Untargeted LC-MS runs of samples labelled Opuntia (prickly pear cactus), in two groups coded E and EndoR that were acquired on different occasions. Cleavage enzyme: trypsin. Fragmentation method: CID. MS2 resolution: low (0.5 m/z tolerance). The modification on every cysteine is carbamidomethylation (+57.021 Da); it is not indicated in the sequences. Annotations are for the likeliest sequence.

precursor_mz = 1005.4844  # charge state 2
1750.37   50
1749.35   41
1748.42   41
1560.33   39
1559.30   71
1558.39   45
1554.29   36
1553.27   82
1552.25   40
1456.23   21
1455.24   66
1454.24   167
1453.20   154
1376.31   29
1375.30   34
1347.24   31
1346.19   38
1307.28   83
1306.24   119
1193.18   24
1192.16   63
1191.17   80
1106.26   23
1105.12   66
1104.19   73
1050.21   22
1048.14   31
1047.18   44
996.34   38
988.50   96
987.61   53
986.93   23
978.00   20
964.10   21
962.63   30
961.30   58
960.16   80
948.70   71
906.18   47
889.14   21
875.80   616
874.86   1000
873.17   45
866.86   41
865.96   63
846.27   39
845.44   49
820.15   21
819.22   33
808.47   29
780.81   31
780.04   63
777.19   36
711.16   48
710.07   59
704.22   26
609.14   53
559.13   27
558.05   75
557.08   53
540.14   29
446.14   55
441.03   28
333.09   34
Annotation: {"y16++": 874.86, "y13 isotope": 1454.24, "y13": 1453.20, "y12": 1306.24, "y12 isotope": 1307.28, "y11": 1191.17, "y8": 960.16, "y10": 1104.19, "y11 isotope": 1192.16, "y6": 710.07, "y8 isotope": 961.30, "y4": 446.14, "b5": 557.08, "y5": 609.14, "b8": 906.18, "y7": 873.17, "y9": 1047.18, "prec-H2O++": 996.34, "y3": 333.09, "b7": 819.22, "y9 isotope": 1048.14, "b5-NH3": 540.14, "b4-NH3": 441.03, "b6": 704.22, "b10": 1050.21, "b8-NH3": 889.14, "b7 isotope": 820.15}
First choice: NFPVVFDSGSSYTYLASR - 99%
Mass error: +0.6 ppm
Bonds covered: 12 of 17
Measured neutral mass: 2008.954 Da
Order not fixed by the main ion series: N1-F2, P3-V5, A16-R18